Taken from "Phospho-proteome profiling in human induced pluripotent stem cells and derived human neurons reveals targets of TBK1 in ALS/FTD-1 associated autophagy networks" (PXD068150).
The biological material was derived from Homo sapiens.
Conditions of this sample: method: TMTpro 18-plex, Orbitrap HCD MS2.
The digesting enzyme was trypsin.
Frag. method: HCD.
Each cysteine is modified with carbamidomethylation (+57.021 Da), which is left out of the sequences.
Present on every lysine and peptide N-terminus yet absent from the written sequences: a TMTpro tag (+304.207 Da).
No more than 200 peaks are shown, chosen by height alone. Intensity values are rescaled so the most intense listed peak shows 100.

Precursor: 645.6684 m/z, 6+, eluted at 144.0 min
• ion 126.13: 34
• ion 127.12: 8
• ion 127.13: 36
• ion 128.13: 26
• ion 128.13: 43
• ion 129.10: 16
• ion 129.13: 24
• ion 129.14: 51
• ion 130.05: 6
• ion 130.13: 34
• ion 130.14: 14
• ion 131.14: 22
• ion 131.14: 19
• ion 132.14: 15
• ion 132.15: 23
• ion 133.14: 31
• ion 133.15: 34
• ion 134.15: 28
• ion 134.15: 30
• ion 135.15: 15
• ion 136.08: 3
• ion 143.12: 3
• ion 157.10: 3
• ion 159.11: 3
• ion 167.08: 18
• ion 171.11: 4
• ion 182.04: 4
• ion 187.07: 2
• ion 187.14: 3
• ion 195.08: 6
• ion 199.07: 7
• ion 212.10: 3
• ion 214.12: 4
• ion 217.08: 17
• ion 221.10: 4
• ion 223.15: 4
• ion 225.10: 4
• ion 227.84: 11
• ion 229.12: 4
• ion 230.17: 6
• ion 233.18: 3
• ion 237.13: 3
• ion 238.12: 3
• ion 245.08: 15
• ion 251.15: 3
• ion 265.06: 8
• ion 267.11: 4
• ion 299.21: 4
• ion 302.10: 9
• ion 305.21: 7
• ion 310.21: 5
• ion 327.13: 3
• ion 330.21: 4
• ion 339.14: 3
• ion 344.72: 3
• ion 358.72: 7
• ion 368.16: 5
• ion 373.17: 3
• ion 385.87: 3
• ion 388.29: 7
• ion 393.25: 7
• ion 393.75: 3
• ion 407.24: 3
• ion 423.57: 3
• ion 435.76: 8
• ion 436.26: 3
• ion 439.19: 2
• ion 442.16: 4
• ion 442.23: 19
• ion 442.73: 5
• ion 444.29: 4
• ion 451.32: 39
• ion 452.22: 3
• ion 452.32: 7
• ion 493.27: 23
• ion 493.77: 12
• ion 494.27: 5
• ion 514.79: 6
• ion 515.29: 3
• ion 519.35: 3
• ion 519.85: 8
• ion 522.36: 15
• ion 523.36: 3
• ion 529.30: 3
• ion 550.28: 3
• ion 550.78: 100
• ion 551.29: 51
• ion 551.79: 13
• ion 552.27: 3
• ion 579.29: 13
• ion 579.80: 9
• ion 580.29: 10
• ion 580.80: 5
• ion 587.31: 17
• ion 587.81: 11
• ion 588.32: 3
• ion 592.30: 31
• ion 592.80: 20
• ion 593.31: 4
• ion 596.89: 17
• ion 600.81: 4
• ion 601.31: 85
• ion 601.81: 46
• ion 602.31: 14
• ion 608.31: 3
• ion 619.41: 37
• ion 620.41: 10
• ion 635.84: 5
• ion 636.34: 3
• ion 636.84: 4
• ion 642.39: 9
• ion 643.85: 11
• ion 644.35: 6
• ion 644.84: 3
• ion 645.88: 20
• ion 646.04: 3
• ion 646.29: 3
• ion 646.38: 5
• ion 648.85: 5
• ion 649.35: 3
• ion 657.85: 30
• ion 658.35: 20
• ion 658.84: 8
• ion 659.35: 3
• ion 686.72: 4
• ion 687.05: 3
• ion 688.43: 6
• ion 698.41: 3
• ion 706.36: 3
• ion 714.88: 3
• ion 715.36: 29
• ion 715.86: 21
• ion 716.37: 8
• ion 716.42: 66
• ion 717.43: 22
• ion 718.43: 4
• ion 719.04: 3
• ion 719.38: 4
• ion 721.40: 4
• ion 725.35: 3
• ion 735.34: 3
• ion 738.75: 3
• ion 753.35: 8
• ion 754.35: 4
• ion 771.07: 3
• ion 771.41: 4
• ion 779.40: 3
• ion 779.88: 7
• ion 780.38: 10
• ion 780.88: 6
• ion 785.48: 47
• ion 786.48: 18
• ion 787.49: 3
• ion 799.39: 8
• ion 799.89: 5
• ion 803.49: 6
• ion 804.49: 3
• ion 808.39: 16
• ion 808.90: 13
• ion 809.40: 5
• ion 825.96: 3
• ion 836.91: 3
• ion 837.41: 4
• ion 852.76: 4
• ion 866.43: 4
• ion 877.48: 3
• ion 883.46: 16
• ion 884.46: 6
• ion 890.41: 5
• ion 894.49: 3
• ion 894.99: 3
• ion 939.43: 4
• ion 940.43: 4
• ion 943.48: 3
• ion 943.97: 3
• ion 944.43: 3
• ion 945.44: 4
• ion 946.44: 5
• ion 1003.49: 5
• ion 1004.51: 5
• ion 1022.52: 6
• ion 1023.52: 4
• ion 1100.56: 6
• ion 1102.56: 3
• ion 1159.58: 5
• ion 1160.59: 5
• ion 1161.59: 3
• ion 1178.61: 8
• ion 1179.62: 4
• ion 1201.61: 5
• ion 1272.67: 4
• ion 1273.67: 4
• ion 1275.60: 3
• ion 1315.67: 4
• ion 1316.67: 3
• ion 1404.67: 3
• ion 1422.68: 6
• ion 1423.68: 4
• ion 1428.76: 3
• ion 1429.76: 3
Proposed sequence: RPTPNDDTLDEGVGLVHSNIATEHIPS(ph)PAK (0.99)
Modified residues: phosphorylation on S27
Formula: C152[13C]14H269N42[15N]4O57P
Precursor mass error: +0.4 ppm
Bonds covered: 14 of 29
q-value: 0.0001
Protein: Hydroxymethylglutaryl-CoA synthase, cytoplasmic (HMGCS1, Q01581)
Position in protein: 469-498
Species: Homo sapiens
Residues whose order the peaks leave open: R1-T3, P4-N5, G14-I25, P26-S27
Labelled peaks:
ion	m/z
tag reporter	126.13
tag reporter	127.12
tag reporter	127.13
tag reporter	128.13
tag reporter	128.13
internal GV-CO	129.10
tag reporter	129.13
tag reporter	129.14
tag reporter	130.13
tag reporter	130.14
tag reporter	131.14
tag reporter	131.14
tag reporter	132.14
tag reporter	132.15
tag reporter	133.14
tag reporter	133.15
tag reporter	134.15
tag reporter	134.15
tag reporter	135.15
internal GL-CO	143.12
internal GV	157.10
internal GL	171.11
internal EG	187.07
internal DT-H2O	199.07
internal PN	212.10
internal GVG	214.12
internal DT	217.08
internal HI-CO	223.15
internal HS	225.10
internal LD	229.12
internal VH	237.13
internal DE	245.08
internal HI	251.15
internal PS(ph)	265.06
internal EH	267.11
internal DEG	302.10
intact tag	305.21
y3++	310.21
internal PND	327.13
b3++	330.21
internal HSN	339.14
y4-H3PO4++	344.72
internal TEH	368.16
y5-H3PO4++	393.25
y5-H3PO4++ isotope	393.75
internal GLVH	407.24
b5++	435.76
b5++ isotope	436.26
internal ATEH	439.19
internal PNDD	442.16
y5++	442.23
y5++ isotope	442.73
y1	451.32
internal HSNI	452.22
y1 isotope	452.32
b6++	493.27
b6++ isotope	493.77
b6++ 2nd isotope	494.27
y2	522.36
y2 isotope	523.36
b7++	550.78
b7++ isotope	551.29
b7++ 2nd isotope	551.79
b8-H2O++	592.30
b8-H2O++ isotope	592.80
b8-H2O++ 2nd isotope	593.31
b8++	601.31
b8++ isotope	601.81
b8++ 2nd isotope	602.31
y3	619.41
y3 isotope	620.41
b3-NH3	642.39
b9-H2O++	648.85
b9-H2O++ isotope	649.35
b9++	657.85
b9++ isotope	658.35
y4-H3PO4	688.43
b10-H2O++	706.36
b10++	715.36
b10++ isotope	715.86
b10++ 2nd isotope	716.37
y17+++	719.04
y17+++ isotope	719.38
y19+++	771.07
y19+++ isotope	771.41
b11++	779.88
b11++ isotope	780.38
b11++ 2nd isotope	780.88
y5-H3PO4	785.48
y5-H3PO4 isotope	786.48
y5-H3PO4 2nd isotope	787.49
b12-H2O++	799.39
b12-H2O++ isotope	799.89
b12++	808.39
b12++ isotope	808.90
b12++ 2nd isotope	809.40
y13-H3PO4++	825.96
y5-NH3	866.43
y5	883.46
y5 isotope	884.46
y14-H3PO4++	894.49
y14-H3PO4++ isotope	894.99
b7	1100.56
b8	1201.61